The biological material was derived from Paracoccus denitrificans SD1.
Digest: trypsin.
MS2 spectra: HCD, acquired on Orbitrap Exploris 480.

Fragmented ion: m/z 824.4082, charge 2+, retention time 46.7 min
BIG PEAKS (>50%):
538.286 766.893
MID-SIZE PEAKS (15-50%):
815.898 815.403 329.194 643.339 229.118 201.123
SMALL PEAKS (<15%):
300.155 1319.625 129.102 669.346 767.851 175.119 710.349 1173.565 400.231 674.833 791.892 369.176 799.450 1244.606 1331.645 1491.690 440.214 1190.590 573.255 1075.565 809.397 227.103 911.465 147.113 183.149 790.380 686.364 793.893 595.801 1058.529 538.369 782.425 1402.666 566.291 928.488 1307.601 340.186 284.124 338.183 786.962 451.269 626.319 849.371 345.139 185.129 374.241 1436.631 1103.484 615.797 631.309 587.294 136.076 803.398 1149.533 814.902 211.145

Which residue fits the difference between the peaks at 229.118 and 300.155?
A residue mass of 71.037, that of alanine (A), matches the observed gap of 71.037.

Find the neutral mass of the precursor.
The neutral mass is 1646.802 Da, from (m/z − 1.00728) × 2.

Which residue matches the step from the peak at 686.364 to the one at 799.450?
A difference of 113.086 is observed; it matches leucine or isoleucine (L/I), residue mass 113.084.

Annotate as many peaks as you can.
175.119 y1
329.194 y3
686.364 y6
799.450 y7
400.231 y7^2+
928.488 y8
1075.565 y9
538.286 y9^2+
1190.590 y10
595.801 y10^2+
631.309 y11^2+
674.833 y12^2+
710.349 y13^2+
766.893 y14^2+
229.118 b2
300.155 b3
573.255 b6
849.371 b8
1319.625 b12
669.346 y6-17
782.425 y7-17
911.465 y8-17
1058.529 y9-17
1173.565 y10-17
587.294 y10-17^2+
1244.606 y11-17
1331.645 y12-17
1402.666 y13-17
369.176 b4-18
440.214 b5-18
201.123 a2
815.403 p-18^2+
815.898 p-17^2+
185.129 LA internal
345.139 ASAD internal

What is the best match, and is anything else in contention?
- DLASADFELSNRPGR, probability 99%

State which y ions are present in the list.
y1, y3, y6, y7, y8, y9, y10, y11, y12, y13 and y14.

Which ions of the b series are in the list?
b2, b3, b6, b8 and b12.

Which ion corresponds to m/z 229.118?
That peak, m/z 229.118, is b2: the first 2 residues (DL), charge 1+.

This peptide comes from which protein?
Chromosome partitioning protein ParA (Pden_0006, A1AXX9), residues 92 to 106.